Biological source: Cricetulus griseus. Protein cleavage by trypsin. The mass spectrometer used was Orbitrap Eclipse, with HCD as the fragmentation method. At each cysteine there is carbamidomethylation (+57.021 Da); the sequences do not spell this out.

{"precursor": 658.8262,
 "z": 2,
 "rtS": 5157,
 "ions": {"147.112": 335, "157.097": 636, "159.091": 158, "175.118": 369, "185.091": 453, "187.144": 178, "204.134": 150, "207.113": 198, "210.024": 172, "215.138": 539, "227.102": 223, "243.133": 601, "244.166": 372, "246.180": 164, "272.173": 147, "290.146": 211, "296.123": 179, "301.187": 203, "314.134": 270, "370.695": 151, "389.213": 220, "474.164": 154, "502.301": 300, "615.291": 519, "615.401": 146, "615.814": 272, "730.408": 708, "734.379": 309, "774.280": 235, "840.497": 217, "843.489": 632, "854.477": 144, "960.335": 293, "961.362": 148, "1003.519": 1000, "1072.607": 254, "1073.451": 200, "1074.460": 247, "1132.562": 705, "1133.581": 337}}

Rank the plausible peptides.
  SPECLDLLVDR	0.99

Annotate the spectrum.
157.097 is a2+, 175.118 is y1+, 185.091 is b2+, 227.102 is int. PE, 290.146 is y2+, 296.123 is b3-H2O+, 314.134 is b3+, 389.213 is y3+, 474.164 is b4+, 502.301 is y4+, 730.408 is y6+, 843.489 is y7+, 1003.519 is y8+, 1132.562 is y9+